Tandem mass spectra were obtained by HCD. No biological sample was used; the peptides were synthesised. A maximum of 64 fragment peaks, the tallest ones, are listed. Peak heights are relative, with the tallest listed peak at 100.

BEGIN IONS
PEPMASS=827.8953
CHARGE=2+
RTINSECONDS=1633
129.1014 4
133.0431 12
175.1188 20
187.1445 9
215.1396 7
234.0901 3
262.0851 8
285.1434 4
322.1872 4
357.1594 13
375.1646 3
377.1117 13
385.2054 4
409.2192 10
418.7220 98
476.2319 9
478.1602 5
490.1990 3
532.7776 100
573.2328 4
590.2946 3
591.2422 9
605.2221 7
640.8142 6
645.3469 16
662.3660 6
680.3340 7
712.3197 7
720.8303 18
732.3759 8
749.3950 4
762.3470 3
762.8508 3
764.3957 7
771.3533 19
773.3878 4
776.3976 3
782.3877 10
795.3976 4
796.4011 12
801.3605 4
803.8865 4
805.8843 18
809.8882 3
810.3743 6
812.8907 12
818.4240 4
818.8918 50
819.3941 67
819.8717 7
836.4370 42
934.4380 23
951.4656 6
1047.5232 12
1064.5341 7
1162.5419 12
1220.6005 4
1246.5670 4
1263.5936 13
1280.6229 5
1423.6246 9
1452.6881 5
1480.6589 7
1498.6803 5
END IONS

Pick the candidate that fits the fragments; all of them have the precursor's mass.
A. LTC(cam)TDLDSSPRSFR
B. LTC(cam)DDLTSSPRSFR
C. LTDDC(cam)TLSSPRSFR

LTC(cam)TDLDSSPRSFR, labeled A. b and y ions with a match: 21 for A, 17 for B and 13 for C.

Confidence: very strong
Ion assignments:
Imm-C(cam): 133.0431
y1: 175.1188
a2: 187.1445
b2: 215.1396
internal-TC(cam)-CO: 234.0901
internal-TC(cam): 262.0851
y2: 322.1872
b3-H2O: 357.1594
b3: 375.1646
internal-C(cam)TD: 377.1117
y3: 409.2192
y7++: 418.7220
y8++: 476.2319
internal-TC(cam)TD: 478.1602
internal-C(cam)TDL: 490.1990
y9++: 532.7776
b5-H2O: 573.2328
y10++: 590.2946
b5: 591.2422
y11++: 640.8142
y5-NH3: 645.3469
y5: 662.3660
y12-NH3++: 712.3197
y12++: 720.8303
y6-NH3: 732.3759
y6: 749.3950
y13-H2O++: 762.3470
y13-NH3++: 762.8508
y13++: 771.3533
y7-H2O: 818.4240
precursor-H2O++: 818.8918
precursor-NH3++: 819.3941
y7: 836.4370
y8-NH3: 934.4380
y8: 951.4656
y9-NH3: 1047.5232
y9: 1064.5341
y10-NH3: 1162.5419
b11: 1246.5670
y11-NH3: 1263.5936
y11: 1280.6229
y12-NH3: 1423.6246
b13: 1480.6589